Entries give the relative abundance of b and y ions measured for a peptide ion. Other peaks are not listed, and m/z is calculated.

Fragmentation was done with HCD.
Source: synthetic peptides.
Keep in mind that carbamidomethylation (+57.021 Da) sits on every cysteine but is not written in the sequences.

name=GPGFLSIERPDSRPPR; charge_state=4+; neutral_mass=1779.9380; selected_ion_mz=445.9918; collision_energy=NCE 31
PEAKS
155.081|8 = b2
175.119|2 = y1
185.116|1 = y3^2+
212.103|3 = b3
263.166|1 = y4^2+
272.172|1 = y2
306.682|100 = y5^2+
327.518|1 = y8^3+
359.171|1 = b4
369.224|5 = y3
370.532|1 = y9^3+
408.227|1 = y10^3+
412.722|1 = y7^2+
437.237|4 = y11^3+
474.932|11 = y12^3+
490.773|2 = y8^2+
523.955|6 = y13^3+
542.962|49 = y14^3+
555.294|1 = y9^2+
575.313|1 = y15^3+
585.301|1 = b11^2+
611.836|1 = y10^2+
612.358|1 = y5
655.352|5 = y11^2+
711.894|2 = y12^2+
END

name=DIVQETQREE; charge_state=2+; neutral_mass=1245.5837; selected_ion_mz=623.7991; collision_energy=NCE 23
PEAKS
148.060|11 = y1
229.118|100 = b2
277.103|6 = y2
328.187|49 = b3
331.659|1 = y5^2+
396.180|1 = y6^2+
433.204|24 = y3
456.245|12 = b4
460.209|28 = y7^2+
485.751|9 = b8^2+
509.744|82 = y8^2+
561.263|16 = y4
585.288|13 = b5
662.310|34 = y5
686.336|4 = b6
791.353|39 = y6
814.394|1 = b7
919.412|46 = y7
970.495|6 = b8
1018.480|16 = y8
1099.538|1 = b9
END

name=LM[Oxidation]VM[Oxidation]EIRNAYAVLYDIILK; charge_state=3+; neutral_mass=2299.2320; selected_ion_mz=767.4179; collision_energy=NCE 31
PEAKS
147.113|60 = y1
187.144|10 = y3^2+
260.197|88 = y2
261.127|100 = b2
360.195|21 = b3
373.281|38 = y3
486.365|34 = y4
510.254|25 = b8^2+
545.773|49 = b9^2+
601.392|29 = y5
627.305|20 = b10^2+
636.273|3 = b5
662.823|20 = b11^2+
764.455|64 = y6
776.448|4 = y13^2+
832.990|4 = y14^2+
877.539|58 = y7
976.608|31 = y8
1020.564|16 = y17^2+
1047.645|28 = y9
1077.571|11 = b18^2+
1090.538|13 = b9
1324.639|5 = b11
1423.707|6 = b12
END

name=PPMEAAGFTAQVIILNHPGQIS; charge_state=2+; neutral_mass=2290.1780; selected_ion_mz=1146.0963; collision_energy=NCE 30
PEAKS
110.071|18 = immonium H
195.113|3 = b2
326.153|14 = b3
347.193|2 = y3
455.196|39 = b4
501.267|100 = y5
526.233|36 = b5
597.270|36 = b6
638.326|28 = y6
654.292|11 = b7
752.369|25 = y7
801.360|20 = b8
865.453|29 = y8
895.967|22 = b17^2+
902.408|11 = b9
973.004|4 = b19^2+
978.537|22 = y9
1037.033|25 = b20^2+
1091.621|17 = y10
1093.575|21 = b21^2+
1097.570|5 = y21^2+
1101.503|17 = b11
1190.689|7 = y11
1200.572|21 = b12
1313.656|19 = b13
1318.748|7 = y12
1389.785|9 = y13
1426.740|12 = b14
1490.833|11 = y14
1539.824|5 = b15
1637.901|5 = y15
1653.867|6 = b16
1694.922|9 = y16
1765.960|4 = y17
1790.926|10 = b17
END

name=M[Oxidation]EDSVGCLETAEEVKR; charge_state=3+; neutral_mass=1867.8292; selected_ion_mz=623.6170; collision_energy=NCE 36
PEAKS
175.119|38 = y1
277.085|16 = b2
303.214|11 = y2
330.687|2 = y5^2+
366.206|3 = y6^2+
392.112|15 = b3
402.282|17 = y3
416.730|7 = y7^2+
479.144|11 = b4
481.251|4 = y8^2+
531.325|25 = y4
537.793|2 = y9^2+
578.213|3 = b5
635.234|6 = b6
646.319|13 = y11^2+
660.367|41 = y5
731.405|53 = y6
795.265|9 = b7
796.883|3 = y14^2+
832.452|100 = y7
961.495|65 = y8
1074.579|24 = y9
1234.610|4 = y10
1291.631|15 = y11
END

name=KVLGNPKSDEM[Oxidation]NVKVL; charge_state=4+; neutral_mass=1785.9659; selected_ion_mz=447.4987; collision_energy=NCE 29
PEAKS
132.102|100 = y1
228.171|38 = b2
231.170|20 = y2
341.255|19 = b3
359.265|75 = y3
398.276|14 = b4
405.873|7 = b11^3+
412.753|3 = b8^2+
458.334|24 = y4
470.267|71 = b9^2+
512.319|19 = b5
534.788|59 = b10^2+
552.631|20 = b15^3+
572.377|29 = y5
608.306|21 = b11^2+
665.327|31 = b12^2+
714.861|33 = b13^2+
719.412|7 = y6
723.867|6 = y13^2+
737.467|5 = b7
778.909|7 = b14^2+
780.409|4 = y14^2+
1068.568|4 = b10
END

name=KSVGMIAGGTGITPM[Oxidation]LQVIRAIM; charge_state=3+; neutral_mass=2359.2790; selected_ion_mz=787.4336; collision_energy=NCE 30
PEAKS
150.058|18 = y1
216.134|3 = b2
263.142|10 = y2
315.203|3 = b3
480.253|5 = b11^2+
490.281|23 = y4
503.265|8 = b5
536.795|6 = b12^2+
587.318|43 = b13^2+
594.336|100 = y10^2+
603.365|23 = y5
616.349|15 = b6
635.845|3 = b14^2+
644.859|18 = y11^2+
687.386|10 = b7
702.433|25 = y6
709.363|5 = b15^2+
744.407|4 = b8
801.429|5 = b9
830.492|21 = y7
879.468|3 = b18^2+
902.476|4 = b10
943.576|20 = y8
959.498|33 = b11
1049.579|24 = b21^2+
1072.582|25 = b12
1090.611|4 = y9
1106.121|6 = b22^2+
1173.630|45 = b13
1187.664|41 = y10
1288.712|4 = y11
END

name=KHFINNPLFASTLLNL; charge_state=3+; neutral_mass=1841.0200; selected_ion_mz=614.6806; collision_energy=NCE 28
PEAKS
132.102|92 = y1
246.145|100 = y2
359.229|16 = y3
377.703|9 = b6^2+
426.230|48 = b7^2+
482.772|41 = b8^2+
526.314|8 = b4
556.306|42 = b9^2+
591.825|73 = b10^2+
635.341|26 = b11^2+
685.864|58 = b12^2+
742.406|94 = b13^2+
754.399|23 = b6
798.948|77 = b14^2+
855.970|34 = b15^2+
857.470|11 = y15^2+
878.498|9 = y8
964.536|19 = b8
1182.642|10 = b10
END